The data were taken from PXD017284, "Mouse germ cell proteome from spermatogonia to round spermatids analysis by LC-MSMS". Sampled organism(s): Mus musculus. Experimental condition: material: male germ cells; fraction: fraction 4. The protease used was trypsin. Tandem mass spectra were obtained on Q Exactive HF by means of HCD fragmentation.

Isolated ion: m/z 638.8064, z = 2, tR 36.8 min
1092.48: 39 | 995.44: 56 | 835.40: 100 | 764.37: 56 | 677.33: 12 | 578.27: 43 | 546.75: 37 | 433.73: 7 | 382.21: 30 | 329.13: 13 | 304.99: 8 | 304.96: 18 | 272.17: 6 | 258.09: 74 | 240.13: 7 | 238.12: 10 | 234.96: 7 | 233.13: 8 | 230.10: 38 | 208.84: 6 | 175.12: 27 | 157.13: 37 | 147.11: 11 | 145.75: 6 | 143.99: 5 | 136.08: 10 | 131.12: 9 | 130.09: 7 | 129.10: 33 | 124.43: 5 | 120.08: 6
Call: ALPC[Carbamidomethyl]ASVGC[Carbamidomethyl]SVR
How sure: very strong, 99%
Alternatives: nothing close
PTMs: carbamidomethylation on C4 and carbamidomethylation on C9
Formula: C51H89N17O17S2
Theoretical neutral mass: 1275.6064 Da
Share of listed intensity explained: 73%
Bonds covered: 7 of 11
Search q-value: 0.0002
Protein match: Splicing regulator SDE2 (Sde2, Q8K1J5)
Protein's organism: Mus musculus
Measured neutral mass: 1275.598 Da
Order taken from the database: A1-L2, G8-V11
Marked peaks:
835.40,y8
258.09,int PC[Carbamidomethyl]
995.44,y9
764.37,y7
578.27,y5
1092.48,y10
230.10,int PC[Carbamidomethyl]-CO
546.75,y10++
157.13,a2
175.12,y1
329.13,int PC[Carbamidomethyl]A
677.33,y6